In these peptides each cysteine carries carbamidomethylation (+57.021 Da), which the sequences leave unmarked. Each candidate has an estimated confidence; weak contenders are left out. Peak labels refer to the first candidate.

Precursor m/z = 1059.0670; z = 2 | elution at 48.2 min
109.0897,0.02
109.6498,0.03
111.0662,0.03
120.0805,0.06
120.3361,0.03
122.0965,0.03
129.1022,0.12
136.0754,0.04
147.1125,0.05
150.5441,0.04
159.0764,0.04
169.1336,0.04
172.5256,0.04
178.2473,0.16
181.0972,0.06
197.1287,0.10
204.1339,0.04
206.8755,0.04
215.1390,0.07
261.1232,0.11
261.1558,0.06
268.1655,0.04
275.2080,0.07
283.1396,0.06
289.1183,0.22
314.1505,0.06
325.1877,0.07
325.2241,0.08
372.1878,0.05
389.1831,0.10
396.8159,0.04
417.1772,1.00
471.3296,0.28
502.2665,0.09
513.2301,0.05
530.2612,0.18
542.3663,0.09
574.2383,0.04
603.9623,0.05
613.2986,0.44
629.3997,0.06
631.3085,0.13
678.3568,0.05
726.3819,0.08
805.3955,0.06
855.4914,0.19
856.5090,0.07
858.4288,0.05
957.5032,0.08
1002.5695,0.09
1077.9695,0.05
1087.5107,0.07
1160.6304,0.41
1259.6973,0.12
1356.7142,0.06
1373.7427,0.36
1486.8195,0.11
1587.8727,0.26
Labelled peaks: 147.1125: y1; 275.2080: y2; 471.3296: y4; 542.3663: y5; 629.3997: y6; 855.4914: y8; 1002.5695: y9; 1160.6304: y11; 1259.6973: y12; 1373.7427: y13; 1486.8195: y14; 1587.8727: y15; 289.1183: b2; 417.1772: b3; 530.2612: b4; 631.3085: b5; 858.4288: b7; 957.5032: b8; 129.1022: y1-H2O; 1356.7142: y13-NH3; 513.2301: b4-NH3; 613.2986: b5-H2O; 726.3819: b6-H2O; 261.1232: a2; 389.1831: a3; 502.2665: a4; 159.0764: int GT; 169.1336: int PV-CO; 197.1287: int PV; 215.1390: int IT; 268.1655: int APV; 325.2241: int PVK; 372.1878: int NVGT; 120.0805: imm. F
Best candidate: [Delta:H(2)C(2)]-FDQITINVGTFPESAPVKK - 85%
Precursor mass error: -0.5 ppm
Explained intensity: 81%
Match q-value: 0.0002

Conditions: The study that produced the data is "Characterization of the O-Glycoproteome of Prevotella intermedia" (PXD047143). The sample was obtained from Prevotella intermedia ATCC 25611 = DSM 20706. Sample details: strain: ATCC 25611. The proteins were cleaved with trypsin. The peptides were measured on Orbitrap Fusion Lumos.